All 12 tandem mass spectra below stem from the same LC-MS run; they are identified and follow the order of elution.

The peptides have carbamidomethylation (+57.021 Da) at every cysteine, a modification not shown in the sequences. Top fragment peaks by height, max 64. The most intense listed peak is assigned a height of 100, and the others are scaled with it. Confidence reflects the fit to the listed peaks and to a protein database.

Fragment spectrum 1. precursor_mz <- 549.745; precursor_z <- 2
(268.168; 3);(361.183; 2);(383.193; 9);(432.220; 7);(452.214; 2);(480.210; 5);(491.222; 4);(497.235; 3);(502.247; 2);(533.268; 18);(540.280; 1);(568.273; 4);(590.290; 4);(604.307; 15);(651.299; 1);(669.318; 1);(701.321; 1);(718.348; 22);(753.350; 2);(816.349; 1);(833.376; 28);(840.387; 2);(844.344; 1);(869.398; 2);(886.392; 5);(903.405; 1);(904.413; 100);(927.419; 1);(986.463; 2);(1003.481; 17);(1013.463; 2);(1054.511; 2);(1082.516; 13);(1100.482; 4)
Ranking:
1. GNSSYVSGGDR: 90%
Modifications: none
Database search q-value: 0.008
Annotation: 491.222: y(5), 590.290: y(6), 753.350: y(7), 840.387: y(8), 927.419: y(9)

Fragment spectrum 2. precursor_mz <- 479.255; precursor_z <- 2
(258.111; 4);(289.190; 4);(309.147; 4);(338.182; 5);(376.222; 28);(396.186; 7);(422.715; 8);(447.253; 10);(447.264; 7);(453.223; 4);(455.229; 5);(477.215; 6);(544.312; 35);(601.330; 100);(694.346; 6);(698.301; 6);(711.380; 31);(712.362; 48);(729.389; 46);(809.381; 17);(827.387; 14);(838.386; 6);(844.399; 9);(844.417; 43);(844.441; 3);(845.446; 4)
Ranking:
1. LDQGPASAAK: 99%
Modifications: none
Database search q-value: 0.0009
Annotation: 289.190: y(3), 376.222: y(4), 447.253: y(5), 544.312: y(6), 601.330: y(7), 729.389: y(8), 844.417: y(9), 422.715: y(9)²⁺, 711.380: y(8)-H2O, 712.362: y(8)-NH3, 827.387: y(9)-NH3, 396.186: b(4)-H2O

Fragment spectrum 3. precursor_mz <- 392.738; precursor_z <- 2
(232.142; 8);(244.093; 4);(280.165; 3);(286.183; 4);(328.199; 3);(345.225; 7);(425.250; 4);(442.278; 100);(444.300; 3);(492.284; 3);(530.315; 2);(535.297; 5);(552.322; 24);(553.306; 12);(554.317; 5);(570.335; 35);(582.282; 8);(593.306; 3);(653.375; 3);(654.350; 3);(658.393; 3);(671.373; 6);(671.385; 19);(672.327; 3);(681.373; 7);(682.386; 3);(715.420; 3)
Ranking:
1. LTQPIGR: 99%
Modifications: none
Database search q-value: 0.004
Annotation: 232.142: y(2), 345.225: y(3), 442.278: y(4), 570.335: y(5), 671.385: y(6), 328.199: y(3)-NH3, 425.250: y(4)-NH3, 553.306: y(5)-NH3, 653.375: y(6)-H2O

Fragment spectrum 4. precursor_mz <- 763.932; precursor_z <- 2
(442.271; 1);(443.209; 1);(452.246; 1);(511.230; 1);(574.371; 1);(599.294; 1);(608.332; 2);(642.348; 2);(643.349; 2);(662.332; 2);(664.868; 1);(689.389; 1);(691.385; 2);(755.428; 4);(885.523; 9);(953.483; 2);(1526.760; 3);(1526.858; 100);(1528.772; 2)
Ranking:
1. AKLEAEPVDTGLRK: 90%
Modifications: none
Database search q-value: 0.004
Annotation: 574.371: y(5), 689.389: y(6), 885.523: y(8), 442.271: b(4), 642.348: b(6), 953.483: b(9), 755.428: parent-NH3²⁺, 1526.858: parent

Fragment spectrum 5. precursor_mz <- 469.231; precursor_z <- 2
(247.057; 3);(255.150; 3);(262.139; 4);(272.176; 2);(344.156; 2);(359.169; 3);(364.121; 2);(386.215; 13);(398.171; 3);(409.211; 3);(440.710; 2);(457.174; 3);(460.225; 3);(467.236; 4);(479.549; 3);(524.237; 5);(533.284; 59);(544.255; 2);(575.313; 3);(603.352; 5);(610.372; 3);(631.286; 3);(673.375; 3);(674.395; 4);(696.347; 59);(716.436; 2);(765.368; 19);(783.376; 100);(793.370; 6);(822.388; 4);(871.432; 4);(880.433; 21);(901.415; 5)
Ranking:
1. GPSYFNPR: 99%
Modifications: none
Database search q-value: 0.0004
Annotation: 386.215: y(3), 533.284: y(4), 696.347: y(5), 783.376: y(6), 880.433: y(7), 765.368: y(6)-H2O, 460.225: parent-H2O²⁺, 359.169: FNP internal, 398.171: SYF internal

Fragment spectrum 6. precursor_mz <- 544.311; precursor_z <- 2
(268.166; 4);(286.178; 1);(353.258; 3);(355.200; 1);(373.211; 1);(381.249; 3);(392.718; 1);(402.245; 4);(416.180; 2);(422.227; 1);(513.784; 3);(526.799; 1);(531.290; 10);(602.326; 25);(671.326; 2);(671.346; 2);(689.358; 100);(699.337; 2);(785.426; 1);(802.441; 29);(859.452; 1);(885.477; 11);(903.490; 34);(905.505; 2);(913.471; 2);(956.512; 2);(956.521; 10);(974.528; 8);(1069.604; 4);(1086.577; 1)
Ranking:
1. LATLSAEQVR: 99%
Modifications: none
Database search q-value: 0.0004
Annotation: 402.245: y(3), 531.290: y(4), 602.326: y(5), 689.358: y(6), 802.441: y(7), 903.490: y(8), 974.528: y(9), 286.178: b(3), 671.346: y(6)-H2O, 392.718: y(7)-H2O²⁺, 885.477: y(8)-H2O, 956.512: y(9)-H2O, 268.166: b(3)-H2O, 381.249: b(4)-H2O, 373.211: ATLS internal, 416.180: SAEQ internal

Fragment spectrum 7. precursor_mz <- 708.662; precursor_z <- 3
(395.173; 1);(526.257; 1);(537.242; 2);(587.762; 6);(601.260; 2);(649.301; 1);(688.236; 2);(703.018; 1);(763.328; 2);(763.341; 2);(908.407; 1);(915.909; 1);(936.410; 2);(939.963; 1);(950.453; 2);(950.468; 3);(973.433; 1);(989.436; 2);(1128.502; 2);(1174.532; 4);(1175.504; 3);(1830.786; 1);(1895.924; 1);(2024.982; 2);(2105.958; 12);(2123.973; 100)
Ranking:
1. DRVDDSTFHTPDGTASQFK: 90%
Modifications: none
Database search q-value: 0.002
Annotation: 950.453: y(9), 526.257: y(10)²⁺, 601.260: b(5), 395.173: b(7)²⁺, 936.410: b(8), 537.242: b(9)²⁺, 1174.532: b(10), 587.762: b(10)²⁺, 1830.786: b(17), 915.909: b(17)²⁺, 989.436: b(18)²⁺, 2123.973: parent

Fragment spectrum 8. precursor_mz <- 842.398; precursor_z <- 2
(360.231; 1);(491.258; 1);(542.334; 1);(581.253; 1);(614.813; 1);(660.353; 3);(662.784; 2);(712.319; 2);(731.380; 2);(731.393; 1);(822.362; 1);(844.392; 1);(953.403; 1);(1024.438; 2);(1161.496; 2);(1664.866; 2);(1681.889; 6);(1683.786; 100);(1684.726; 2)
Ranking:
1. LFVYHAMSEDQTSR: 90%
Modifications: none
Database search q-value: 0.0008
Annotation: 491.258: y(4), 822.362: y(7), 953.403: y(8), 1024.438: y(9), 1161.496: y(10), 581.253: y(10)²⁺, 662.784: y(11)²⁺, 712.319: y(12)²⁺, 360.231: b(3), 660.353: b(5), 731.393: b(6), 1683.786: parent

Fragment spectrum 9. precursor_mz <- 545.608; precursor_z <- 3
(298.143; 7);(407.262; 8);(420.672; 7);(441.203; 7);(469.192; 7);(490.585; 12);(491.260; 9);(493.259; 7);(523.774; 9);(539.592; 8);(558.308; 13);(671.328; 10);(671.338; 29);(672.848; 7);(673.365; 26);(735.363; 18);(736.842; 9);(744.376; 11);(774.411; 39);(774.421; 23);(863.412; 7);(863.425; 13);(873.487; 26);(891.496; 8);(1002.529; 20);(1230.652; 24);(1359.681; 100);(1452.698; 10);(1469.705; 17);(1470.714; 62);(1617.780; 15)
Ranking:
1. FQEDLEVTHELFK: 99%
Modifications: none
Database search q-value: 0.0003
Annotation: 407.262: y(3), 673.365: y(5), 774.411: y(6), 873.487: y(7), 1002.529: y(8), 558.308: y(9)²⁺, 1230.652: y(10), 1359.681: y(11), 744.376: y(12)²⁺, 671.328: b(11)²⁺, 493.259: y(8)-NH3²⁺, 671.338: y(11)-H2O²⁺, 1469.705: y(12)-H2O, 735.363: y(12)-H2O²⁺, 1470.714: b(12)-H2O

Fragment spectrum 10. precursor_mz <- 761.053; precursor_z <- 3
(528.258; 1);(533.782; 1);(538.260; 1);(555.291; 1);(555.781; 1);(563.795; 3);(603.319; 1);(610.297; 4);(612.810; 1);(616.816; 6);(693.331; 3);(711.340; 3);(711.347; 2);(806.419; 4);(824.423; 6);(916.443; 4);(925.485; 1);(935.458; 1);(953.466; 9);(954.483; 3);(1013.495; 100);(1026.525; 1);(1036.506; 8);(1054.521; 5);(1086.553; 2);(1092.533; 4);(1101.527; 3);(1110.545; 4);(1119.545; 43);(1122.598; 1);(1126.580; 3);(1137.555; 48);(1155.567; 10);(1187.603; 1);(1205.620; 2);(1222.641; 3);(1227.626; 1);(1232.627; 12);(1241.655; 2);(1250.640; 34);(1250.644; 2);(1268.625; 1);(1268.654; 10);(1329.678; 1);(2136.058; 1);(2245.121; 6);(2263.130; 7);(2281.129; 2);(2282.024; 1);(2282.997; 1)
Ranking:
1. GHSQSLTLETTLPGSDLSFYK: 90%
Modifications: none
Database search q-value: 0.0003
Annotation: 916.443: y(8), 1013.495: y(9), 1126.580: y(10), 563.795: y(10)²⁺, 1227.626: y(11), 610.297: b(6), 711.340: b(7), 824.423: b(8), 953.466: b(9), 1054.521: b(10), 1155.567: b(11), 1268.654: b(12), 693.331: b(7)-H2O, 806.419: b(8)-H2O, 935.458: b(9)-H2O, 1036.506: b(10)-H2O, 1137.555: b(11)-H2O, 1250.640: b(12)-H2O, 1026.525: a(10), 2281.129: parent

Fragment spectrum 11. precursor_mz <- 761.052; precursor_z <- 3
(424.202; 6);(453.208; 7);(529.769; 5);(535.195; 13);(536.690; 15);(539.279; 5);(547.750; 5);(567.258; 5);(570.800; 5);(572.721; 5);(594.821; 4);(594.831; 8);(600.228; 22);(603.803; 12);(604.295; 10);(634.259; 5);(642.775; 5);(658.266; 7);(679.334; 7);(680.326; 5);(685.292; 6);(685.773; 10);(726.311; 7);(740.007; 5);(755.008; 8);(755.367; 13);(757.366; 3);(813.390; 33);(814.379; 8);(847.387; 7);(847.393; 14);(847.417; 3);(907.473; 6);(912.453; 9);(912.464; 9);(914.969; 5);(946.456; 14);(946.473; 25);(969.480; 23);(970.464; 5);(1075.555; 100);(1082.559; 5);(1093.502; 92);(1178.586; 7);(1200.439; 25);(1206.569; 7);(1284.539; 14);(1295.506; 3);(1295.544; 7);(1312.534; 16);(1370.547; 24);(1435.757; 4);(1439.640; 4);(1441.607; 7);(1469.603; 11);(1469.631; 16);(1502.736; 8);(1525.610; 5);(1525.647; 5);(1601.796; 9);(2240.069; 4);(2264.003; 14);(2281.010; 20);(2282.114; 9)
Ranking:
1. RDALDFEVM[+15.9949]IPAQVVQYDR: 90%
Modifications: oxidation on M9
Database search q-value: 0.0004
Annotation: 453.208: y(3), 680.326: y(5), 907.473: y(7), 1075.555: y(9), 594.821: y(10)²⁺, 847.393: b(7), 424.202: b(7)²⁺, 946.456: b(8), 1093.502: b(9), 1206.569: b(10), 603.803: b(10)²⁺, 1502.736: b(13), 1601.796: b(14), 914.969: b(16)²⁺, 529.769: y(9)-NH3²⁺, 847.417: y(14)-NH3²⁺, 679.334: b(12)-NH3²⁺, 1178.586: a(10), 755.367: parent-NH3³⁺
Another precursor seems to contribute: DNGHQGEWM[+15.9949]AGLGVGFNFGGSK (3+, m/z 761.01): 813.390: y(8), 912.453: y(9), 969.480: y(10), 1082.559: y(11), 1312.534: b(12), 1525.647: b(15)

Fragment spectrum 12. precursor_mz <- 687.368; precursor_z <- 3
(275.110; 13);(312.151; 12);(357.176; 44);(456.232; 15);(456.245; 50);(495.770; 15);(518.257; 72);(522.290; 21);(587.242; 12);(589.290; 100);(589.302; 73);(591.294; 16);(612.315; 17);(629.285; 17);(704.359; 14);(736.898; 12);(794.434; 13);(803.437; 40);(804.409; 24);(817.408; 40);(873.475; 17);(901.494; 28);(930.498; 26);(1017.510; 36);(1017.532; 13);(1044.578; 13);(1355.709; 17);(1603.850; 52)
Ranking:
1. LDQVPTYLIDTLVAVEDR: 90%
Modifications: none
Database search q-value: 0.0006
Annotation: 518.257: y(4), 589.290: y(5), 1017.532: y(9), 357.176: b(3), 456.245: b(4), 817.408: b(7), 930.498: b(8), 1355.709: b(12)-NH3

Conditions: Proteins extracted in SDT buffer at 95°C, FASP digestion with trypsin, peptides extracted with formic acid/acetonitrile into PEG-preloaded vials; nanoLC (RSLC, 2-column, 108 min) DDA on timsTOF HT. enzyme=trypsin. Acquisition was done on timsTOF HT.